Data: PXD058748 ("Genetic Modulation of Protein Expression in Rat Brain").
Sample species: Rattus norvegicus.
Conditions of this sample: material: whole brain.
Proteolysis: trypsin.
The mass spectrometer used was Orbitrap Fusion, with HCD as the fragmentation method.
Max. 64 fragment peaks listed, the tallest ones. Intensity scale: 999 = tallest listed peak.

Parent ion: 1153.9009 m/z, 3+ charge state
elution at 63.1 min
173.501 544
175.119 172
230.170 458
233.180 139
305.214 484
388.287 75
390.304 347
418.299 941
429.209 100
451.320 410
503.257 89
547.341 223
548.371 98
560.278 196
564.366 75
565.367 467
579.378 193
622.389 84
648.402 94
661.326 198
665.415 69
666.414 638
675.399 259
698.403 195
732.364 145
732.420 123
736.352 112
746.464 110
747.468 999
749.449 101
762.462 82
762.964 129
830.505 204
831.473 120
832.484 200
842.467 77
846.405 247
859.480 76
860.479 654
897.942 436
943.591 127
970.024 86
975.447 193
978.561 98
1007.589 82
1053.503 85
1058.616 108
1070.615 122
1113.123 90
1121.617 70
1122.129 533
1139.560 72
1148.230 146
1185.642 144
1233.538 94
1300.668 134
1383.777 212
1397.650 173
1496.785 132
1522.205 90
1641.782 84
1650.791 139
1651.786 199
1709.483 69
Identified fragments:
m/z 175.119: y1 +R
m/z 503.257: y5
m/z 560.278: y6 +G
m/z 661.326: y7 +T
m/z 732.364: y8 +A
m/z 846.405: y9 +N
m/z 975.447: y10 +E
m/z 1233.538: y12 +EE
m/z 897.942: y14^2 +K(+304.21)E
m/z 1397.650: y23^2
m/z 418.299: b1 +(+304.21)-L
m/z 565.367: b2 +F
m/z 666.414: b3 +T
m/z 978.561: b6 +PTN
m/z 429.209: y4-NH3
m/z 648.402: b3-H2O
m/z 390.304: a1
m/z 1148.230: prec-NH3^3
m/z 305.214: cleaved tag
Match: (+304.21)-LFTPTNSQVEEDK(+304.21)EEEENATGGPSSR, high, 99%
PTMs: a TMTpro tag on the N-terminus and a TMTpro tag on K13
Precursor error: -3.6 ppm
Share of listed intensity explained: 39%
Cleavages seen: 13 of 25
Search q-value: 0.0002
Protein match: Rab11 family-interacting protein 5 (Rab11fip5, A0A0G2K1W1)
Residues: 890-915
Organism: Rattus norvegicus
Observed mass: 3458.681 Da
Probably co-isolated: (+304.21)-LEQGQPIDDLM(+15.99)PAQK(+304.21)/2 at m/z 1154.13, with y1 451.320, b2 547.341, y2 579.378, b3 675.399, b4 732.420, y4 747.468, b5 860.479, y6 1007.589, b7 1070.615, b8 1185.642, b9 1300.668